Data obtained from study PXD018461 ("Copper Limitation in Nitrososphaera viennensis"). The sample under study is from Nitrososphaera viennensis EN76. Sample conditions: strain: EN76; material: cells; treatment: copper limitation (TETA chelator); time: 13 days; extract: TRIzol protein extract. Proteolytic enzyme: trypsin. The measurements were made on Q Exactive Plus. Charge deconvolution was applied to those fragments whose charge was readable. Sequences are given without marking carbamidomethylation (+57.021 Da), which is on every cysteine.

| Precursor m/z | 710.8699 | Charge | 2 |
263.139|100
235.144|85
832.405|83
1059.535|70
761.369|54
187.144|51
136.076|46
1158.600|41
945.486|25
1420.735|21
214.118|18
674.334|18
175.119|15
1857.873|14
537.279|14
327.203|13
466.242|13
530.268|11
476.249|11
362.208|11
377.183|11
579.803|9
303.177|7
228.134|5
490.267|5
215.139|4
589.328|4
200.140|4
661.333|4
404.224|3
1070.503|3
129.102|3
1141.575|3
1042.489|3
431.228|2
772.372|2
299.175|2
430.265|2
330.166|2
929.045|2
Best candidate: VYVNLASHAYQR (0.99)
Mods: none
Elemental formula: C64H97N19O18
Calculated mass: 1419.7259 Da
Mass error: -0.5 ppm
Bonds covered: 11 of 11
Organism: Nitrososphaera viennensis
Order not shown by the fragments: none
Interpreted peaks:
- 136.076: immonium Y
- 175.119: y1
- 200.140: internal NL-CO
- 214.118: internal VN
- 228.134: internal NL
- 235.144: a2
- 263.139: b2
- 303.177: y2
- 327.203: internal VNL
- 362.208: b3
- 377.183: internal YVN
- 466.242: y3
- 476.249: b4
- 490.267: internal YVNL
- 530.268: y9^2
- 537.279: y4
- 579.803: y10^2
- 589.328: b5
- 661.333: y11^2
- 674.334: y5
- 761.369: y6
- 832.405: y7
- 945.486: y8
- 1059.535: y9
- 1141.575: y10-NH3
- 1158.600: y10
- 1420.735: parent